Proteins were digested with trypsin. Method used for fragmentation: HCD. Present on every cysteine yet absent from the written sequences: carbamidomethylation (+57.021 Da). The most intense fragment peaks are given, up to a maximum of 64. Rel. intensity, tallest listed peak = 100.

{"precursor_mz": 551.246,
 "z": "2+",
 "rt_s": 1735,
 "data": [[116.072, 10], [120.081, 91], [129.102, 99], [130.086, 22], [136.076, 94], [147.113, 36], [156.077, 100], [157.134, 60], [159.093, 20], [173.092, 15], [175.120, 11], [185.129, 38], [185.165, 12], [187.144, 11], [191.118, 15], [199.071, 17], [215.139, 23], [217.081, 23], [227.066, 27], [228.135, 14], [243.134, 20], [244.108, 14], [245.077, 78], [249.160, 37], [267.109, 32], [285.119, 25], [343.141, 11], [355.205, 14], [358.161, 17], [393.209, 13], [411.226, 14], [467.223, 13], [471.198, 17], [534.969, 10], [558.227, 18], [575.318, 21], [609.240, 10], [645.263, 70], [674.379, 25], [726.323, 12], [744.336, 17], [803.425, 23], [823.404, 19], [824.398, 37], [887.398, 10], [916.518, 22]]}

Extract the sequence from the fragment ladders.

The precursor has m/z 551.246 and charge 2+, which gives a neutral mass of 1100.477 Da.

Starting from water plus a proton (19.018), the y series reads from the C-terminus:
y1 156.077: +137.059 = H
y2 285.119: +129.042 = E
y3 471.198: +186.079 = W
y4 558.227: +87.029 = S
y5 645.263: +87.036 = S
y6 744.336: +99.073 = V
Between the last y ion and the whole peptide (MH+): 357.15 = an unread stretch

b ions, from the N-terminus, starting at a proton (1.007):
b2 245.077: +244.070 = maybe D + E, or M(+15.99) + P; order not shown
b3 358.161: +113.084 = L/I

Partial sequence: [244.070 Da]LVSSWEH. Each L may be isoleucine.

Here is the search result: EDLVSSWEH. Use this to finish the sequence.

ED weighs 244.070, for the gap of 244.070.
Calculated mass 1100.477 Da; observed 1100.477 Da.

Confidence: very high, 99%
Peak labels: 156.077: y1, 245.077: b2, 645.263: y5, 267.109: y2-H2O, 227.066: b2-H2O, 285.119: y2, 217.081: a2, 159.093: imm. W, 558.227: y4, 358.161: b3, 471.198: y3, 744.336: y6, 726.323: y6-H2O